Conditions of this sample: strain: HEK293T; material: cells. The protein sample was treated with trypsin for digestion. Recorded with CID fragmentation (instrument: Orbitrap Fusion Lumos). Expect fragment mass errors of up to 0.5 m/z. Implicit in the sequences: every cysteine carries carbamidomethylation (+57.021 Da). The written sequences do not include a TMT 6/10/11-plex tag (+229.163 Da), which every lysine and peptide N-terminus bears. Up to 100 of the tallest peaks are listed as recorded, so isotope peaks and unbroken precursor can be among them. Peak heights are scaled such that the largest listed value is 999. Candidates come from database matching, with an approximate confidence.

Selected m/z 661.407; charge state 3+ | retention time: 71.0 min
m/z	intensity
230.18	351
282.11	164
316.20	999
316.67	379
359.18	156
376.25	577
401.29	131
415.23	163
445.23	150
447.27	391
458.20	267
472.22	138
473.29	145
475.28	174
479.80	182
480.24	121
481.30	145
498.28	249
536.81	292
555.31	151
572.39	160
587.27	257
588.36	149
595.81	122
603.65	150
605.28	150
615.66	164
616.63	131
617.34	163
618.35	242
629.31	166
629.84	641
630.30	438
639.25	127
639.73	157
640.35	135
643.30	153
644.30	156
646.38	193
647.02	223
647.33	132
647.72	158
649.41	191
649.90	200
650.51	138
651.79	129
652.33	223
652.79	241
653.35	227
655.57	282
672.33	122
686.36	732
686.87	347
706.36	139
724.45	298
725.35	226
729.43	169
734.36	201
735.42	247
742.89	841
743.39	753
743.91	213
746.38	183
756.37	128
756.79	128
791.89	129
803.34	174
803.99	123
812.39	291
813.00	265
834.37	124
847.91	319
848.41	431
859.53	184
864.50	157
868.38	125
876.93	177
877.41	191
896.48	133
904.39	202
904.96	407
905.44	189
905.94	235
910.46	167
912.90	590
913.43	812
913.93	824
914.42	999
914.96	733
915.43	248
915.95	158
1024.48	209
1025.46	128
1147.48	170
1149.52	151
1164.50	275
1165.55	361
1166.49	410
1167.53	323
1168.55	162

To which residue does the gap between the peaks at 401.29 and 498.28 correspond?
Here the gap is 96.99, a match for proline (P) with its residue mass of 97.05.

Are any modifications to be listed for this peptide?
No modification to report.

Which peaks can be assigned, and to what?
401.29 → y3 +ILR
498.28 → y4 +P
724.45 → y6 +LL
910.46 → y8 +GE
1024.48 → y9 +N
359.18 → b1 +E
472.22 → b2 +L
629.84 → b7 2+
686.36 → b8 2+ +L
742.89 → b9 2+ +L
848.41 → b11 2+ +PI
904.96 → b12 2+ +L
655.57 → prec-H2O 3+
1025.46 → y9 M+1

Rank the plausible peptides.
1. ELKENGELLPILR (prob. 99%)